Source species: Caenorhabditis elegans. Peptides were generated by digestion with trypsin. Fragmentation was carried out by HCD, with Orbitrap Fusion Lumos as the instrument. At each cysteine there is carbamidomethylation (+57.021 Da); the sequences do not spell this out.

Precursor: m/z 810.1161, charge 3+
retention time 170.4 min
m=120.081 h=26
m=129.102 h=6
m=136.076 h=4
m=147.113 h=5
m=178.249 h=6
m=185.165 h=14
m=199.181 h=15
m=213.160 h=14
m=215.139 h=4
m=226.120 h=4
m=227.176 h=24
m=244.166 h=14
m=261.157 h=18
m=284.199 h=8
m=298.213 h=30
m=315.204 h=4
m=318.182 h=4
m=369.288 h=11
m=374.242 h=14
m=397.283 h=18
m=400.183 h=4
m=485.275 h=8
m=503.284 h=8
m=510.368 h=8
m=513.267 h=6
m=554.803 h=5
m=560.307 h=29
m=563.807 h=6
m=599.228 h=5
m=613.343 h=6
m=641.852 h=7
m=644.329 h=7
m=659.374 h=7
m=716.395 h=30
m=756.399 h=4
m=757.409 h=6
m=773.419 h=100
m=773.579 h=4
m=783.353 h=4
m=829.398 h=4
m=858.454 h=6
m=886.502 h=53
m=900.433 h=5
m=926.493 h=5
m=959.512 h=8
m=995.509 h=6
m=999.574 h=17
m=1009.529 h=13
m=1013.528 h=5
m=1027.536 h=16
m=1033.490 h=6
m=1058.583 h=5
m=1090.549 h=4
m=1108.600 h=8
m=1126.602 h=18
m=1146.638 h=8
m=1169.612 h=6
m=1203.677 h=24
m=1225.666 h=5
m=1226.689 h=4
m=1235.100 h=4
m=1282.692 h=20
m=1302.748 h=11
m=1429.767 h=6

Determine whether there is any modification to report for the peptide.
No, none to report.

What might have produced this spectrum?
ILAVIGDEDTVVGFLLGGVGELNK
Assignment confidence: near certain

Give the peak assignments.
773.419: y8+
886.502: y9+
716.395: y7+
298.213: b3+
560.307: y5+
120.081: F immonium
227.176: b2+
1203.677: y12+
1282.692: b13+
397.283: b4+
261.157: y2+
1126.602: b11+
1027.536: b10+
199.181: a2+
185.165: int. VI-CO
374.242: y3+
213.160: int. VI
1009.529: b10-H2O+
369.288: a4+
1302.748: y13+
510.368: b5+
485.275: y4-H2O+
1108.600: b11-H2O+
503.284: y4+
284.199: int. LAV
659.374: y6+
129.102: y1-H2O+
1429.767: b14+
926.493: b9+
1225.666: b12+
147.113: y1+
318.182: int. GFL
756.399: y8-NH3+